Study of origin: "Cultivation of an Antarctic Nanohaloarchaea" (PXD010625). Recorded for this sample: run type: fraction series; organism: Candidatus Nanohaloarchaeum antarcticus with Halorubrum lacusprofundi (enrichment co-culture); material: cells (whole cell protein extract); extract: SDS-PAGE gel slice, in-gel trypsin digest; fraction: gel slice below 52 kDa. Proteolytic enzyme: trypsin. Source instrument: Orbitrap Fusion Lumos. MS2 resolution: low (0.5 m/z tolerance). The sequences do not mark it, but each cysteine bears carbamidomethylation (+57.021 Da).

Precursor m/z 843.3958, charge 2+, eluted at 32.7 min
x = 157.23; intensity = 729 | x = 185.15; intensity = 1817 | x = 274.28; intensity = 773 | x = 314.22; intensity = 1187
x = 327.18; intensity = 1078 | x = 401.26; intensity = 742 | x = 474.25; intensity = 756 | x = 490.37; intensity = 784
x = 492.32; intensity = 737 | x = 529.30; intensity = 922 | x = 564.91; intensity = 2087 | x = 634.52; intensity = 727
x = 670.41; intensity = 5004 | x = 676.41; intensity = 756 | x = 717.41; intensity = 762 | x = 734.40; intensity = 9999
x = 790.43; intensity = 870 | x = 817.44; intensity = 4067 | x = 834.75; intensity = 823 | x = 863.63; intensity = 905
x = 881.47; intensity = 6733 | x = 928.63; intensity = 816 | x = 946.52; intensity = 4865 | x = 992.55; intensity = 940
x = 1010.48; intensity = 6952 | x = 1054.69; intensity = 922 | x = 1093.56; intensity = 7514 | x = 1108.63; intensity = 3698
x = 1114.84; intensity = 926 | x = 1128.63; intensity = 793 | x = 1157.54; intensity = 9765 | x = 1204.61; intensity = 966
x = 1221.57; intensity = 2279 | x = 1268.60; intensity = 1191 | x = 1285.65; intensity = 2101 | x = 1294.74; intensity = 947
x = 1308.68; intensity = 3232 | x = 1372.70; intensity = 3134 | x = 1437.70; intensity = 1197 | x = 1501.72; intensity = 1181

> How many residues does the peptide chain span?
The peptide has 14 residues.

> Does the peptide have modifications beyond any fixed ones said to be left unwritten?
Yes, oxidation on M10.

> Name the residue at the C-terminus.
Residue: arginine (R).

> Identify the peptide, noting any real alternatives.
LAESQFEFPM(ox)SEVR - 99%

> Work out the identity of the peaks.
185.15: b(2), 274.28: y(2), 314.22: b(3), 401.26: b(4), 490.37: y(4), 529.30: b(5), 634.52: y(10)-H2O++, 676.41: b(6), 717.41: y(6)-NH3, 734.40: y(6), 834.75: prec-H2O++, 881.47: y(7), 992.55: y(8)-H2O, 1010.48: y(8), 1157.54: y(9), 1268.60: y(10)-NH3, 1285.65: y(10), 1372.70: y(11), 1501.72: y(12)